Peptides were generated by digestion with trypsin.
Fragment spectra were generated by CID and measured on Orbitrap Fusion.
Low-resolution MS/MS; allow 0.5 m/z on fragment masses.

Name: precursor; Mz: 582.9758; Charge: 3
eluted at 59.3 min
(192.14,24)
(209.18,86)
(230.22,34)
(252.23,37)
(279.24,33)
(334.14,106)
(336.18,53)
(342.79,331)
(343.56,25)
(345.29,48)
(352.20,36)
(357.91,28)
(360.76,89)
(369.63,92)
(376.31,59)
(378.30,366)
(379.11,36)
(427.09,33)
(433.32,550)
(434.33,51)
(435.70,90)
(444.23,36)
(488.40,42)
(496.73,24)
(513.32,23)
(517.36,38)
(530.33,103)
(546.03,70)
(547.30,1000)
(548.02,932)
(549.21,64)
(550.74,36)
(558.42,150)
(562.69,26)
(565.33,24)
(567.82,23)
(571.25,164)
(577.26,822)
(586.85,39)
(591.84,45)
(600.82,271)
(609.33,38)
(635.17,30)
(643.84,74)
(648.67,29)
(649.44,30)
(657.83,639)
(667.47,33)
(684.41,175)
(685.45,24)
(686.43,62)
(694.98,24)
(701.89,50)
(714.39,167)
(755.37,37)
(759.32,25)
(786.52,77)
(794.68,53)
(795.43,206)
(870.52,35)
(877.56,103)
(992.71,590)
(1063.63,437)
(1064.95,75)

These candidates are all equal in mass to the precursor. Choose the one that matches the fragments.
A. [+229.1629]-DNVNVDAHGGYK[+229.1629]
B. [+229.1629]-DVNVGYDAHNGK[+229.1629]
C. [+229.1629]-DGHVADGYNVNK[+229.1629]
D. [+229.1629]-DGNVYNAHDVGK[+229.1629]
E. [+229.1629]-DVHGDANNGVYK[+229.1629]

[+229.1629]-DVNVGYDAHNGK[+229.1629], option B. The b and y ions that match come to 7 for A, 22 for B, 6 for C, 7 for D and 6 for E.

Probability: 0.99
Fragment annotation: 342.79 = y4++; 345.29 = b1+; 376.31 = y1+; 378.30 = y5++; 433.32 = y2+; 434.33 = y2+ M+1; 435.70 = y6++ or y10+++; 444.23 = b2+; 517.36 = y7++; 530.33 = a3+ or y3-NH3+; 546.03 = y8++; 547.30 = y3+; 558.42 = b3+; 577.26 = precursor-H2O+++; 600.82 = b9++; 657.83 = b10++; 667.47 = y4-NH3+; 684.41 = y4+; 685.45 = y4+ M+1; 701.89 = y11++; 714.39 = b5+; 870.52 = y6+; 877.56 = b6+; 992.71 = b7+; 1063.63 = b8+